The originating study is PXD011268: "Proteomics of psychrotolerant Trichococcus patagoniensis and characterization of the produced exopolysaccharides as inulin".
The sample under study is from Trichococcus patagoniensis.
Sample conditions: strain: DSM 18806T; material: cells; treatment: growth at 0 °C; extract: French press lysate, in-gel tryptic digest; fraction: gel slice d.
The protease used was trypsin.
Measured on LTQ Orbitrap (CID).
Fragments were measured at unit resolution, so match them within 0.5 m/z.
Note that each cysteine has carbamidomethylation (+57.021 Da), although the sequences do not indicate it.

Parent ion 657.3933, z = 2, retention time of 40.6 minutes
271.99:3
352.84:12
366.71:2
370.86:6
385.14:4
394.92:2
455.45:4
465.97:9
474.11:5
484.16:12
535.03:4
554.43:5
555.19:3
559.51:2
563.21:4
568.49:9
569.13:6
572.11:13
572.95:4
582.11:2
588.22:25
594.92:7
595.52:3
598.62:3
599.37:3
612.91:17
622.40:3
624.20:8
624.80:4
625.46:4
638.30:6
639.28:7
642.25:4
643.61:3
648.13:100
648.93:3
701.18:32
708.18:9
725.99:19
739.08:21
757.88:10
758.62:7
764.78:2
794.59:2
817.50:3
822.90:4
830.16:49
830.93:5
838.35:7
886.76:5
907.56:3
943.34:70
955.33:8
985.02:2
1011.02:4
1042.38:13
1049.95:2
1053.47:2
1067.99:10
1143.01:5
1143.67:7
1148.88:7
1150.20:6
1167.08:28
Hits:
1. VATVLELNDLVK - 99%
Molecular formula: C59H104N14O19
Monoisotopic mass: 1312.7602 Da
Share of listed intensity explained: 61%
Bond coverage: 8 of 11
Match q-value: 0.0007
From protein: Large ribosomal subunit protein bL12 (rplL, A0A2T5IJF2)
Position in protein: 14-25
Organism: Trichococcus patagoniensis
Observed mass: 1312.772 Da
Ions assigned:
271.99: b3+
352.84: b4-H2O+
465.97: b5-H2O+
474.11: y4+
484.16: b5+
572.11: y10++
588.22: y5+
612.91: b6+
648.13: prec-H2O++
701.18: y6+
708.18: b7-H2O+
725.99: b7+
830.16: y7+
943.34: y8+
955.33: b9+
1042.38: y9+